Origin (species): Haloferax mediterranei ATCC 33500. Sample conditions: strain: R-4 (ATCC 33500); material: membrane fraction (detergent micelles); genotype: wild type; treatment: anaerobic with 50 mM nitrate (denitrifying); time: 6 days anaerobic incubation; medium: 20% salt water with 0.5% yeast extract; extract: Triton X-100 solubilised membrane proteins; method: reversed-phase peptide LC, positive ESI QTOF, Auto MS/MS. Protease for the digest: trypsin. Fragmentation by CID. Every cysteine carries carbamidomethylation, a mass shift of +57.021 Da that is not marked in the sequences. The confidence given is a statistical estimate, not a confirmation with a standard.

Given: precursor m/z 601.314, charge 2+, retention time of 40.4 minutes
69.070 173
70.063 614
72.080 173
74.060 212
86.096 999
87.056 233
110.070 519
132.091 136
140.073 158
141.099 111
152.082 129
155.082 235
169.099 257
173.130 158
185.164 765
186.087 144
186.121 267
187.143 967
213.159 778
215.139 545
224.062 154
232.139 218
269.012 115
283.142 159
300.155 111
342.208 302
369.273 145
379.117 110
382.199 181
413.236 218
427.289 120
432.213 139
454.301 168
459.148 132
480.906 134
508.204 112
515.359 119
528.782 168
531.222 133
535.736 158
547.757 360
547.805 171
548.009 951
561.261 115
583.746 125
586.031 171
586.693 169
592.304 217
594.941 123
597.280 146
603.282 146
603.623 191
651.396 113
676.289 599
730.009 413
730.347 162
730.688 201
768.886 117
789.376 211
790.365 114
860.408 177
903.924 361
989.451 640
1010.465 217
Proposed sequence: IVEALDEAEGR (strong, 90%)
Mods: none
Formula: C50H84N14O20
Cleavages seen: 6 of 10
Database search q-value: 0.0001
Source protein: CBS domain-containing protein (HFX_1621, I3R517)
Species: Haloferax mediterranei
Fragment annotation:
86.10 → imm L/I
213.16 → b2
185.16 → a2
989.45 → y9
676.29 → y6
413.24 → b4
232.14 → y2
592.30 → parent-H2O^2
789.38 → y7
860.41 → y8
72.08 → imm V
561.26 → y5
300.16 → internal VEA